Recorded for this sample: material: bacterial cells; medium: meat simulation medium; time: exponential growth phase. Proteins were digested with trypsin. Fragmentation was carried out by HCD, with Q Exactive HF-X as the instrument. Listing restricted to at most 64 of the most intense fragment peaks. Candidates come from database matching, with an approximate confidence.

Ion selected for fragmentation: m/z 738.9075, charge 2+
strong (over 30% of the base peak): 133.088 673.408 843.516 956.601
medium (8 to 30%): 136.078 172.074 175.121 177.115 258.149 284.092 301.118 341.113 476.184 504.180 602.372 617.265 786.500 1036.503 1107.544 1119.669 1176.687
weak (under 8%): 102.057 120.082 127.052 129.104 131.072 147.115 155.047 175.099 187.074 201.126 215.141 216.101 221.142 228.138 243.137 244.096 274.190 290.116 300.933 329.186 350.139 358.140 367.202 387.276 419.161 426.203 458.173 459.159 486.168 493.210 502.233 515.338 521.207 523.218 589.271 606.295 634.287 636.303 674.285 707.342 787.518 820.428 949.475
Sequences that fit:
1) GNEGYLGIASQLVR, 98%
PTMs: none | Precursor mass error: +18.4 ppm | Explained intensity: 63% | Protein match: Chromosome partition protein Smc (smc, A0AAW9JV18) | Residues: 595-608 | Measured neutral mass: 1475.800 Da
Ion assignments:
y8 843.516
y9 956.601
y6 673.408
b4-NH3 341.113
y11 1176.687
b2 172.074
y5 602.372
y7 786.500
imm(Y) 136.078
y1 175.121
b5-NH3 504.180
b6-NH3 617.265
y10 1119.669
b3-NH3 284.092
b3 301.118
a5 493.210
b5 521.207
int SQL 329.186
int SQ 216.101
b2-NH3 155.047
b4 358.140
y3 387.276
int EGY 350.139
y2 274.190
a6 606.295
int NE 244.096
b6 634.287
y4 515.338
int EG 187.074
imm(E) 102.057
b7-NH3 674.285
Probable co-eluting peptide: SGLLASEIALGC[+57.0215]MR [z=2] - b3 258.149, y4 523.218, y5 636.303, y6 707.342, y7 820.428, y8 949.475, y9 1036.503, y10 1107.544